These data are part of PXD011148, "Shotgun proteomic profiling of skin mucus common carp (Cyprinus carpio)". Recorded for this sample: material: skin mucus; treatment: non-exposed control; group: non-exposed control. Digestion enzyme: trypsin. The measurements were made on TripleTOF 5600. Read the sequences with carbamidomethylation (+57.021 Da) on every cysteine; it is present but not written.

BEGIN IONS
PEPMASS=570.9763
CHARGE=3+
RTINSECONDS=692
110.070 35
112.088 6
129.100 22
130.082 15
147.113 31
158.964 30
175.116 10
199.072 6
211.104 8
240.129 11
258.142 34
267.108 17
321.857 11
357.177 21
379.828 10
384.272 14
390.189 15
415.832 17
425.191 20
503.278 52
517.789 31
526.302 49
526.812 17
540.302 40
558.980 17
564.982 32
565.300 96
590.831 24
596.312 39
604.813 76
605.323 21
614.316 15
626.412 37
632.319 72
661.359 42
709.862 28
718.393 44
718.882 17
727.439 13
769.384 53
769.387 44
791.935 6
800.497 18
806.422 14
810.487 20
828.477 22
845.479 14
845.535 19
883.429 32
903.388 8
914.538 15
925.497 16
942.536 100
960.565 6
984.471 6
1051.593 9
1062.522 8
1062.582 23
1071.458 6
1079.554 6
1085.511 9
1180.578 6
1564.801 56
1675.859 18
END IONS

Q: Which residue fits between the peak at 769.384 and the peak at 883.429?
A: Taking the difference yields 114.045, in agreement with asparagine (N), residue mass 114.043.

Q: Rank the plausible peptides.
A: VKRLETTNHELNEK
Est. probability: 0.99

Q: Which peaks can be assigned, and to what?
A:
* 147.113 = y1
* 503.278 = y4
* 632.319 = y5
* 769.384 = y6
* 883.429 = y7
* 984.471 = y8
* 1085.511 = y9
* 806.422 = y13++
* 384.272 = b3
* 727.439 = b6
* 942.536 = b8
* 540.302 = b9++
* 604.813 = b10++
* 661.359 = b11++
* 718.393 = b12++
* 1564.801 = b13
* 258.142 = y2-H2O
* 614.316 = y5-H2O
* 810.487 = b7-H2O
* 925.497 = b8-NH3
* 1062.582 = b9-NH3
* 596.312 = b10-NH3++
* 709.862 = b12-NH3++
* 914.538 = a8
* 564.982 = precursor-H2O+++
* 565.300 = precursor-NH3+++
* 267.108 = int HE
* 357.177 = int ELN
* 110.070 = imm. H
* 112.088 = imm. R-NH3

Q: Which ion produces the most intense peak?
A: At m/z 942.536 the ion is b8, which denotes the first 8 residues (VKRLETTN), charge 1+.

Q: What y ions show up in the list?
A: y1, y4, y5, y6, y7, y8, y9 and y13.